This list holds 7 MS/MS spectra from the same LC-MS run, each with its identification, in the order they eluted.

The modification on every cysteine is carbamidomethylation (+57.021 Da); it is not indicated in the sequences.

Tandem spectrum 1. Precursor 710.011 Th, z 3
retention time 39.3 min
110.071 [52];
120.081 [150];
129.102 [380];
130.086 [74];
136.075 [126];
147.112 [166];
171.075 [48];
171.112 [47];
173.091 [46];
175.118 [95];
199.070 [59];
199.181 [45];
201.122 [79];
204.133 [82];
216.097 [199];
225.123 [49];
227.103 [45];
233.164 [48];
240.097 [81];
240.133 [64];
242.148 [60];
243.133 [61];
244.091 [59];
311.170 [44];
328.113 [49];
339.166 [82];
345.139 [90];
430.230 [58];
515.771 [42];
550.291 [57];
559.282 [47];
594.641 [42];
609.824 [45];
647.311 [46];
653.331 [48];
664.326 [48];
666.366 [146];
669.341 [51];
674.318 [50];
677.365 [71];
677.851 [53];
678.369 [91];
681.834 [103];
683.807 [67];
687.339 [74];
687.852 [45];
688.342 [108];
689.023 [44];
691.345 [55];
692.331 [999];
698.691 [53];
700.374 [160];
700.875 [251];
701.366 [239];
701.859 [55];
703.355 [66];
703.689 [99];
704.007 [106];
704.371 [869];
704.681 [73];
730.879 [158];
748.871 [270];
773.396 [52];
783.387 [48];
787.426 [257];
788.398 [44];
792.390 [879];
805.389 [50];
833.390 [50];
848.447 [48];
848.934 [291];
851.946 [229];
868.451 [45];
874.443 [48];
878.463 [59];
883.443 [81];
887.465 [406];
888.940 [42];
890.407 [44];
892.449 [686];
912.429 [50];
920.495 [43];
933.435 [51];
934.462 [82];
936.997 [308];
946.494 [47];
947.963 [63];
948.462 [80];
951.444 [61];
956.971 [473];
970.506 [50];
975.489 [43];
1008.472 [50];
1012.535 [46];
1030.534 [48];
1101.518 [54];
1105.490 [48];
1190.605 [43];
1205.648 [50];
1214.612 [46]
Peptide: TNESLSLPFQCQGRFSTR (0.90)
Modified residues: only the fixed ones; Bond coverage: 8 of 17
Fragment ions: 120.081 immonium F | 175.118 y1 | 199.070 b2-NH3 | 216.097 b2 | 328.113 b3-NH3 | 345.139 b3 | 666.366 y5 | 692.331 y11^2+ | 704.007 prec-H2O^3+ | 748.871 y12^2+ | 783.387 y13-H2O^2+ | 792.390 y13^2+ | 848.934 y14^2+ | 883.443 y15-H2O^2+ | 892.449 y15^2+ | 947.963 y16-H2O^2+ | 948.462 y16-NH3^2+ | 956.971 y16^2+

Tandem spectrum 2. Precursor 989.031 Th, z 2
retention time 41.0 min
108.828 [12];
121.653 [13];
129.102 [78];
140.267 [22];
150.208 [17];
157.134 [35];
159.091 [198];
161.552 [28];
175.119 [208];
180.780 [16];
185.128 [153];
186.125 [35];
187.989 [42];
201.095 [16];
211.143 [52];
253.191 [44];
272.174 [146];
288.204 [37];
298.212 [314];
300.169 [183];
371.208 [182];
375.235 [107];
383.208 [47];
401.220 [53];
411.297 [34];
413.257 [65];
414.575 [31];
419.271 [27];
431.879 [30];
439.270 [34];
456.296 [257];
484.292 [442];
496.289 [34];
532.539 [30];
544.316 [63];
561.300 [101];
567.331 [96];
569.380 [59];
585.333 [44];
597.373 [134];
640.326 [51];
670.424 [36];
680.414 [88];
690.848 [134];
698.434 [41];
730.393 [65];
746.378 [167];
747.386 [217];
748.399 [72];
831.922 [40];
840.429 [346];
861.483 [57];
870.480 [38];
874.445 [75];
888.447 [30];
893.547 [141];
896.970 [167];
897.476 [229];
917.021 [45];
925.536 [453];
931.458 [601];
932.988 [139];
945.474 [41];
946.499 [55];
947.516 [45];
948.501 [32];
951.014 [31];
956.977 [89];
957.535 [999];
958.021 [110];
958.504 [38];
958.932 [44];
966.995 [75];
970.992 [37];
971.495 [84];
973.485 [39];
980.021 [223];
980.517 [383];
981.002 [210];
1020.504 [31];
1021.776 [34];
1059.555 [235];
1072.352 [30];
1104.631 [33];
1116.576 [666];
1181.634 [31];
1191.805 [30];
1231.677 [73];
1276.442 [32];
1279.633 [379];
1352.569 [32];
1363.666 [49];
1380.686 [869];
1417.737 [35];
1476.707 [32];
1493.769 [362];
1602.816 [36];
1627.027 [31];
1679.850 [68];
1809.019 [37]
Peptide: IALWITYGKGQGQGESLR (0.99)
Modified residues: none; Bond coverage: 14 of 17
Fragment ions: 157.134 a2 | 159.091 immonium W | 175.119 y1 | 185.128 b2 | 186.125 internal-GK | 272.174 internal-LW-CO | 288.204 y2 | 298.212 b3 | 300.169 internal-LW | 371.208 internal-ALW | 375.235 y3 | 383.208 internal-WIT-H2O | 401.220 internal-WIT | 413.257 internal-LWI | 456.296 a4 | 484.292 b4 | 561.300 y5 | 569.380 a5 | 597.373 b5 | 640.326 y12^2+ | 680.414 b6-H2O | 690.848 y13^2+ | 746.378 y7 | 747.386 y14^2+ | 831.922 y15-NH3^2+ | 840.429 y15^2+ | 861.483 b7 | 874.445 y8 | 896.970 y16^2+ | 897.476 y16^2+ isotope | 931.458 y9 | 980.021 prec-H2O^2+ | 980.517 prec-NH3^2+ | 1059.555 y10 | 1116.576 y11 | 1231.677 b11 | 1279.633 y12 | 1363.666 y13-NH3 | 1380.686 y13 | 1493.769 y14 | 1602.816 b15 | 1679.850 y15

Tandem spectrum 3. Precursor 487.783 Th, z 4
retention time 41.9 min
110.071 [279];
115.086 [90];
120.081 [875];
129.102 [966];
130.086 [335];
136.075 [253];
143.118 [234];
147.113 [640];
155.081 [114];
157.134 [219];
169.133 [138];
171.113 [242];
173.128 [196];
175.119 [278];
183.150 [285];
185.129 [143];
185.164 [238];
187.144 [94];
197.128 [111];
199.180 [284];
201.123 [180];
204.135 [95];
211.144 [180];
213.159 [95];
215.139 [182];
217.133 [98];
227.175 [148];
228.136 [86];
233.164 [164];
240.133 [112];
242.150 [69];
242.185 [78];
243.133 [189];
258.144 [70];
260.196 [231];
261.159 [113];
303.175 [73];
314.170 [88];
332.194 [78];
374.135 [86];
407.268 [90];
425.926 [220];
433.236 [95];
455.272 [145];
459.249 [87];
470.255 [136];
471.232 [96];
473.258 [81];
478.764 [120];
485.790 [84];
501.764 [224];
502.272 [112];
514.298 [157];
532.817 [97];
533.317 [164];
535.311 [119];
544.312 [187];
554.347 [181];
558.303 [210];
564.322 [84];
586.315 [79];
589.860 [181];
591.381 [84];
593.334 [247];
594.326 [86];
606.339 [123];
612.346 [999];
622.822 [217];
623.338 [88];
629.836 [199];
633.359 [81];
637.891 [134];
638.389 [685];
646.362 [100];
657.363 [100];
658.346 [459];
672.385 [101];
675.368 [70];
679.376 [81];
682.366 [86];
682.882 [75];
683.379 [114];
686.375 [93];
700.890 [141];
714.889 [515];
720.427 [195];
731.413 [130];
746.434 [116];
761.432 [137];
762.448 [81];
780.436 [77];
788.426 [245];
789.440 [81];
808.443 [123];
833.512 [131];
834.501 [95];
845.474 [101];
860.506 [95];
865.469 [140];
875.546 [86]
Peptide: LGSSLRHGIGHIEAIFLK (0.99)
Modified residues: none; Bond coverage: 14 of 17
Fragment ions: 110.071 immonium H | 120.081 immonium F | 129.102 y1-H2O | 130.086 y1-NH3 | 143.118 a2 | 147.113 y1 | 171.113 b2 | 204.135 y3^2+ | 228.136 internal-GIG | 240.133 b3-H2O | 242.185 y2-H2O | 258.144 b3 | 260.196 y2 | 314.170 internal-IEA | 332.194 internal-AIF | 407.268 y3 | 485.790 y8^2+ | 514.298 y9^2+ | 535.311 y14^3+ | 558.303 b11^2+ | 564.322 y15^3+ | 591.381 y5 | 593.334 y16^3+ | 606.339 b12-NH3^2+ | 612.346 y17^3+ | 679.376 b13^2+ | 714.889 b14^2+ | 720.427 y6 | 808.443 b8 | 833.512 y7

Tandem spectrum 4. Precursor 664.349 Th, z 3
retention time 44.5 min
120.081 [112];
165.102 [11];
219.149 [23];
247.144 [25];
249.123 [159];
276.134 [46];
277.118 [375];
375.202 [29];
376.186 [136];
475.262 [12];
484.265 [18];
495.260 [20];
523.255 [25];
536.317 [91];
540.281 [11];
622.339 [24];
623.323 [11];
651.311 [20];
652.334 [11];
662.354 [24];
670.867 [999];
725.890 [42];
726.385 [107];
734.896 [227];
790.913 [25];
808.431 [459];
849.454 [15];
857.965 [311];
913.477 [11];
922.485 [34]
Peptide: FEVFQPGDLVVREGSVGR (0.90)
Modified residues: none; Bond coverage: 8 of 17
Fragment ions: 120.081 immonium F | 219.149 internal-VF-CO | 247.144 internal-VF | 249.123 a2 | 276.134 internal-FQ | 277.118 b2 | 375.202 internal-VFQ | 376.186 b3 | 475.262 y5 | 495.260 a4 | 523.255 b4 | 536.317 y10^2+ | 622.339 y12^2+ | 651.311 b5 | 662.354 y13-NH3^2+ | 670.867 y13^2+ | 725.890 y14-H2O^2+ | 726.385 y14-NH3^2+ | 734.896 y14^2+ | 808.431 y15^2+ | 849.454 y16-NH3^2+ | 857.965 y16^2+ | 913.477 y17-H2O^2+ | 922.485 y17^2+

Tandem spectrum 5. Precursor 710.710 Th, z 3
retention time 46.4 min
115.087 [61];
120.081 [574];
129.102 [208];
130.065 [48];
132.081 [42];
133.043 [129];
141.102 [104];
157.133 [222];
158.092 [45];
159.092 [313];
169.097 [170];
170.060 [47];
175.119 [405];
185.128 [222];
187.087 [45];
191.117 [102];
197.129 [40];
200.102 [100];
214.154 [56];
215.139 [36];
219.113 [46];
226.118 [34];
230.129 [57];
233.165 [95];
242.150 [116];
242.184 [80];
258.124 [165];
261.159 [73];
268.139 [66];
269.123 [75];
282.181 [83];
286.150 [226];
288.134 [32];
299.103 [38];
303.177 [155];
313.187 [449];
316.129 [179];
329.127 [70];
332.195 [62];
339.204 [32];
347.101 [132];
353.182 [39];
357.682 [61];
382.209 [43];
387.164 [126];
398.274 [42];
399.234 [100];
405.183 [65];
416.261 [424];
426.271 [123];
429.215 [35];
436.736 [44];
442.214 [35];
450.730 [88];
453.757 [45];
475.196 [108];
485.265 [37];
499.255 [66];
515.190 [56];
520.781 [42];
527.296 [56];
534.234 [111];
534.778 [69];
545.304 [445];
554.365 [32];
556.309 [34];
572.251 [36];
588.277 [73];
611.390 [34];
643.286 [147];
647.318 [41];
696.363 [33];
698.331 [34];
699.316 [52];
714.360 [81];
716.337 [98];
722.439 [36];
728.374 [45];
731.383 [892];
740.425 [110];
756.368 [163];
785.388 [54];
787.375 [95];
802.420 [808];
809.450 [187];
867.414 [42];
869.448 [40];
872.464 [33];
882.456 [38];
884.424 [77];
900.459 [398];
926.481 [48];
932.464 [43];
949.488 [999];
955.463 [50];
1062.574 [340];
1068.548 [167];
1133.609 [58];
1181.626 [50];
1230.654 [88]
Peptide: IAQLKGECPALFAWEIQR (0.99)
Modified residues: only the fixed ones; Bond coverage: 16 of 17
Fragment ions: 120.081 immonium F | 133.043 immonium C(cam) | 141.102 internal-PA-CO | 157.133 a2 | 158.092 y1-NH3 | 159.092 immonium W | 169.097 internal-PA | 175.119 y1 | 185.128 b2 | 191.117 internal-FA-CO | 200.102 internal-AQ | 214.154 internal-QL-CO | 219.113 internal-FA | 230.129 internal-AW-CO | 233.165 internal-LF-CO | 242.150 internal-QL | 242.184 internal-LK | 258.124 internal-AW | 261.159 internal-LF | 282.181 internal-PAL | 286.150 y2-NH3 | 288.134 internal-WE-CO | 303.177 y2 | 313.187 b3 | 316.129 internal-WE | 329.127 internal-CPA | 332.195 internal-ALF | 347.101 internal-GEC | 357.682 y5-NH3^2+ | 387.164 internal-AWE | 398.274 a4 | 399.234 y3-NH3 | 416.261 y3 | 426.271 b4 | 429.215 internal-WEI | 442.214 internal-CPAL | 450.730 b8^2+ | 475.196 internal-KGEC | 499.255 b9^2+ | 527.296 y4-H2O | 534.234 internal-FAWE | 534.778 b10^2+ | 545.304 y4 | 554.365 b5 | 611.390 b6 | 714.360 y5-NH3 | 731.383 y5 | 740.425 b7 | 785.388 y6-NH3 | 802.420 y6 | 872.464 a8 | 882.456 b8-H2O | 900.459 b8 | 932.464 y7-NH3 | 949.488 y7 | 1062.574 y8 | 1068.548 b10 | 1133.609 y9 | 1181.626 b11 | 1230.654 y10

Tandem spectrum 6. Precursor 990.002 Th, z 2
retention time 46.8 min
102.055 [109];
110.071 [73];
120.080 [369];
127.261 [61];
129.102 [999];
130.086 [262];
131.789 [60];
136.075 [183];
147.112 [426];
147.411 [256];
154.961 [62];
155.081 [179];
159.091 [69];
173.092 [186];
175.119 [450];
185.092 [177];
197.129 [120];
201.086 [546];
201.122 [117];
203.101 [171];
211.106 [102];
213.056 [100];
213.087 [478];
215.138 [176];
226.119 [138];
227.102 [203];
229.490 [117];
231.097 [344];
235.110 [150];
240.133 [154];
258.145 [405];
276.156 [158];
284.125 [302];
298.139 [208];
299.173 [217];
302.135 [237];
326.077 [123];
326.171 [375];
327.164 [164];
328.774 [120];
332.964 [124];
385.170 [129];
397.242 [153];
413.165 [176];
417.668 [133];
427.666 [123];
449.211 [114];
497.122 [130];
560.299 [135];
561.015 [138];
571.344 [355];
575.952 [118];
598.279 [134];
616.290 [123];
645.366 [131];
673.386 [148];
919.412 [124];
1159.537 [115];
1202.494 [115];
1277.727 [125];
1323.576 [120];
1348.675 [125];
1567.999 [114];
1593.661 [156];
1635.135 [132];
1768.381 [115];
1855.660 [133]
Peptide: AETELSAEEKAFLNAVEK (0.90)
Modified residues: none; Bond coverage: 7 of 17
Fragment ions: 102.055 immonium E | 120.080 immonium F | 129.102 y1-H2O | 130.086 y1-NH3 | 147.112 y1 | 173.092 a2 | 201.086 b2 | 258.145 y2-H2O | 276.156 y2 | 284.125 b3-H2O | 299.173 internal-LNA | 302.135 b3 | 413.165 b4-H2O | 560.299 y5 | 673.386 y6 | 1159.537 b11

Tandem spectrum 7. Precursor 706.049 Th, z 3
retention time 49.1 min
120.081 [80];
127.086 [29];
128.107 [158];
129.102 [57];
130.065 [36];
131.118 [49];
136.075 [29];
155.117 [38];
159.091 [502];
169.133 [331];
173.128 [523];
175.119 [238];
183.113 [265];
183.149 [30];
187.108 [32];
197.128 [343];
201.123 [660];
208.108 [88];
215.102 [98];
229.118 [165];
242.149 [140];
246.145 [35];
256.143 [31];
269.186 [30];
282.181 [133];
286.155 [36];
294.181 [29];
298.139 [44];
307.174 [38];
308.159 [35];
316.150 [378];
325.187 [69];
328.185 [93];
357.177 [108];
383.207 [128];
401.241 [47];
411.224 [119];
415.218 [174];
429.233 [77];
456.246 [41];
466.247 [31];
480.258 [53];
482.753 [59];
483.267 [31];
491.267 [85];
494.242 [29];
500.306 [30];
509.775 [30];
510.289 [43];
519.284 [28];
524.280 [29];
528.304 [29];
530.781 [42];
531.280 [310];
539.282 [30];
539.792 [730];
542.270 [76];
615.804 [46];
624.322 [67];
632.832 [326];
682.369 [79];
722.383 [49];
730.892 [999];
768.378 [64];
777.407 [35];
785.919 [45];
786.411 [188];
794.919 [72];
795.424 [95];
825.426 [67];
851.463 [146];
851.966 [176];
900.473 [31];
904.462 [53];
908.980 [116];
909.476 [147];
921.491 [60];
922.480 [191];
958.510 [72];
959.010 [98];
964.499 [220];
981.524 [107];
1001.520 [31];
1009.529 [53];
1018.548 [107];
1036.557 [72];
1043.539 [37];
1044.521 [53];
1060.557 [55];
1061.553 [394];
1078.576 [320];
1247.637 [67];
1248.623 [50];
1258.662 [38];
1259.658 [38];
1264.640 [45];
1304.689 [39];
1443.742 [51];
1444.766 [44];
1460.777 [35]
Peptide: VTVDLQPVWPPVSRYGFR (0.99)
Modified residues: none; Bond coverage: 11 of 17
Fragment ions: 120.081 immonium F | 136.075 immonium Y | 159.091 immonium W | 169.133 internal-PV-CO | 173.128 a2 | 175.119 y1 | 183.113 b2-H2O | 187.108 internal-VS | 197.128 internal-PV | 201.123 b2 | 215.102 internal-VD | 229.118 internal-DL | 242.149 internal-LQ | 282.181 b3-H2O | 286.155 internal-VW | 294.181 internal-PPV | 298.139 internal-TVD-H2O | 316.150 internal-TVD | 325.187 internal-QPV | 328.185 internal-VDL | 357.177 internal-DLQ | 383.207 internal-PVW | 415.218 b4 | 429.233 internal-TVDL | 456.246 internal-VDLQ | 480.258 internal-PVWP | 482.753 y8-NH3^2+ | 491.267 y8^2+ | 500.306 a5 | 510.289 b5-H2O | 528.304 b5 | 530.781 y9-H2O^2+ | 531.280 y9-NH3^2+ | 539.792 y9^2+ | 542.270 y4 | 624.322 y10-NH3^2+ | 632.832 y10^2+ | 682.369 y11^2+ | 722.383 y12-NH3^2+ | 730.892 y12^2+ | 768.378 y6-NH3 | 785.919 y13-H2O^2+ | 786.411 y13-NH3^2+ | 794.919 y13^2+ | 795.424 y13^2+ isotope | 851.463 y14^2+ | 851.966 y14^2+ isotope | 908.980 y15^2+ | 909.476 y15^2+ isotope | 958.510 y16^2+ | 959.010 y16^2+ isotope | 964.499 y8-NH3 | 981.524 y8 | 1060.557 y9-H2O | 1061.553 y9-NH3 | 1078.576 y9 | 1247.637 y10-NH3 | 1443.742 y12-NH3 | 1460.777 y12

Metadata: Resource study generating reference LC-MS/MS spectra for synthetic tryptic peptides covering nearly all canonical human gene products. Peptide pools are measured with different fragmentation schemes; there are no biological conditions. Sample conditions: run type: standard. The data were collected using HCD fragmentation. Origin: chemical peptide synthesis.